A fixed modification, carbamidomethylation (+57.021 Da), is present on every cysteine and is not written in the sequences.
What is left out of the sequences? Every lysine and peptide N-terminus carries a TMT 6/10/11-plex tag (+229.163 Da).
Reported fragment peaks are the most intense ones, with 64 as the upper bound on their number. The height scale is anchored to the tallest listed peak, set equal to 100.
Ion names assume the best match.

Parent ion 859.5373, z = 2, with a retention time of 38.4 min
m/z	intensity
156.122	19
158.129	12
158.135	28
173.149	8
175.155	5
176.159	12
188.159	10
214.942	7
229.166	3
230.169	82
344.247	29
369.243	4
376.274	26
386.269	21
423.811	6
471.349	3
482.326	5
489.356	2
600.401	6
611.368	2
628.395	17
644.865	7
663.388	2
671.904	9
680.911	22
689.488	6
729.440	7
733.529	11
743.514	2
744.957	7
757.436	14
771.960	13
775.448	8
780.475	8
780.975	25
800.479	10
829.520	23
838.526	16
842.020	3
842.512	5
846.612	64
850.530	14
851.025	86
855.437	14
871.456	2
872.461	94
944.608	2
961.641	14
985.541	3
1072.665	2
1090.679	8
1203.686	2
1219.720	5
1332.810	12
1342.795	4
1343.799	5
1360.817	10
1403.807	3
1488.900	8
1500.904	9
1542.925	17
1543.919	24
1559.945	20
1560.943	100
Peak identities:
376.274	y1
733.529	y2
846.612	y3
961.641	y4
1090.679	y5
1219.720	y6
1332.810	y7
386.269	b1
628.395	b3
757.436	b4
872.461	b5
985.541	b6
1342.795	b7
671.904	b7²⁺
944.608	y4-NH3
1072.665	y5-H2O
482.326	b2-NH3
611.368	b3-NH3
855.437	b5-NH3
663.388	b7-NH3²⁺
600.401	a3
729.440	a4
850.530	parent-H2O²⁺
851.025	parent-NH3²⁺
471.349	internal LK
230.169	tag ion
1343.799	b7 iso1
ID: RLEEDLKK (almost certain)
Modifications: only the fixed ones; Elemental formula: C68[13C]12H139N16[15N]3O21; Calculated monoisotopic mass: 1717.0707 Da; Precursor error: -6.2 ppm; Source protein: Phosphatidylinositol 3-kinase regulatory subunit alpha (Pik3r1, P26450); Position in protein: 544-551; Protein's organism: Mus musculus; Order not fixed by the main ion series: none

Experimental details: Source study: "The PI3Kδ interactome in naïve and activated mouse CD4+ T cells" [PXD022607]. Organism of origin: Mus musculus. Sample details: material: CD4+ T cell blasts; extract: streptavidin affinity purification; mixed: p110δ-AviTag vs control pull-down, unstimulated vs TCR-stimulated. Proteolytic enzyme: trypsin. The peptide ions were fragmented by HCD; the mass spectrometer was Q Exactive Plus.